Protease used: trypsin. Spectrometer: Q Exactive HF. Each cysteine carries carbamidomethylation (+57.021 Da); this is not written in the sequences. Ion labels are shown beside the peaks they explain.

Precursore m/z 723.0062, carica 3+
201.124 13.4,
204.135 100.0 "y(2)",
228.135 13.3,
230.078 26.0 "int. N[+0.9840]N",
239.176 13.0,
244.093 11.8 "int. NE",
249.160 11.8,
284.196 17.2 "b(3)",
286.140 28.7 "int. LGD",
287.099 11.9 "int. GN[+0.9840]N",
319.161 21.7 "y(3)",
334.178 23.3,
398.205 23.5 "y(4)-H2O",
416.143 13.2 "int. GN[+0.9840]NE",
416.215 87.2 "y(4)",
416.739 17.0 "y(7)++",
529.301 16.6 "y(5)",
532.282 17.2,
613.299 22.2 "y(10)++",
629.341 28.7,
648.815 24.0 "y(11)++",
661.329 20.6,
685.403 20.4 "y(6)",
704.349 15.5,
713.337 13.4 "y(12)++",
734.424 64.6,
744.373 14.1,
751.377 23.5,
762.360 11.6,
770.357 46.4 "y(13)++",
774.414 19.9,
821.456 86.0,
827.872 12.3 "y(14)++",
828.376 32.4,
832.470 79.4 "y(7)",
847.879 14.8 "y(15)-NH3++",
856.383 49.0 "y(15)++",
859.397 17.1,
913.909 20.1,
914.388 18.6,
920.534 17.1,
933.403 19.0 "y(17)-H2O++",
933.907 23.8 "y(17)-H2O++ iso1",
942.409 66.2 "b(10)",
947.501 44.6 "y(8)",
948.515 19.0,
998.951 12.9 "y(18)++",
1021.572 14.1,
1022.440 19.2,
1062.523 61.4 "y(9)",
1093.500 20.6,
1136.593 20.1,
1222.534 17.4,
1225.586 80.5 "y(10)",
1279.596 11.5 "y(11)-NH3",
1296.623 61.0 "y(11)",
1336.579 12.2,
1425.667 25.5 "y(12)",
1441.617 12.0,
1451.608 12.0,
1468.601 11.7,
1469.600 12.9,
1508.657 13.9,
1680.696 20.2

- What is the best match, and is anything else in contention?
  GLLGDGN[+0.9840]NEAYDDFRLPN[+0.9840]GK, probability 95%

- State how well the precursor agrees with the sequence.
  Theoretical m/z = 723.0028, thus error = +4.7 ppm.

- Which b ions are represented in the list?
  b3 and b10.